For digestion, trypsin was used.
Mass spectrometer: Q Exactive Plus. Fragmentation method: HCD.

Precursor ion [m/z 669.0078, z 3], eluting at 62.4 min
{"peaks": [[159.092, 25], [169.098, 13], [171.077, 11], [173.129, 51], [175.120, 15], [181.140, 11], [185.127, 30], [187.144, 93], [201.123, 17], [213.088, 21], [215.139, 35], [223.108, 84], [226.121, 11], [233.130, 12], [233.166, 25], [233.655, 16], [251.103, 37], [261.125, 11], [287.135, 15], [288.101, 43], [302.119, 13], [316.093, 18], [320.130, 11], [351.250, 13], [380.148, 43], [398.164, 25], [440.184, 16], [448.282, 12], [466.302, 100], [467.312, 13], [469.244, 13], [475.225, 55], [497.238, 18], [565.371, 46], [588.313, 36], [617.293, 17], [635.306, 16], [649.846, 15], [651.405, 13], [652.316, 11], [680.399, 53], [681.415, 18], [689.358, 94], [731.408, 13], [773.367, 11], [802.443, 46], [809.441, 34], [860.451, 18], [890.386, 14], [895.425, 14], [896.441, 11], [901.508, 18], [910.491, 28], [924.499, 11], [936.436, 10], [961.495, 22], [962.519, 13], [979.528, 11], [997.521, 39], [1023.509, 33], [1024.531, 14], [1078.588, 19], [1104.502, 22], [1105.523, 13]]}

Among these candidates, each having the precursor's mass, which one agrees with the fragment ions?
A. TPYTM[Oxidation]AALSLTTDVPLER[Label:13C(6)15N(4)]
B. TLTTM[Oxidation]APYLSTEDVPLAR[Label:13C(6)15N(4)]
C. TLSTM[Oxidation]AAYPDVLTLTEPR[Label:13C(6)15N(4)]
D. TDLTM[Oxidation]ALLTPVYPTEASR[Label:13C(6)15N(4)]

B
The counts of b and y ions that match are 1 for A, 11 for B, 2 for C and 1 for D.

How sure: very likely, 90%
Ions assigned: y4+ (466.302) | a2+ (187.144) | y6+ (680.399) | y5+ (565.371) | y9+ (997.521) | b2+ (215.139) | y7+ (809.441) | y1+ (185.127) | y8+ (910.491) | b6-H2O+ (617.293) | y4++ (233.655) | b6+ (635.306) | b8+ (895.425) | TM[Oxidation]A-H2O internal (302.119) | TM[Oxidation]A internal (320.130)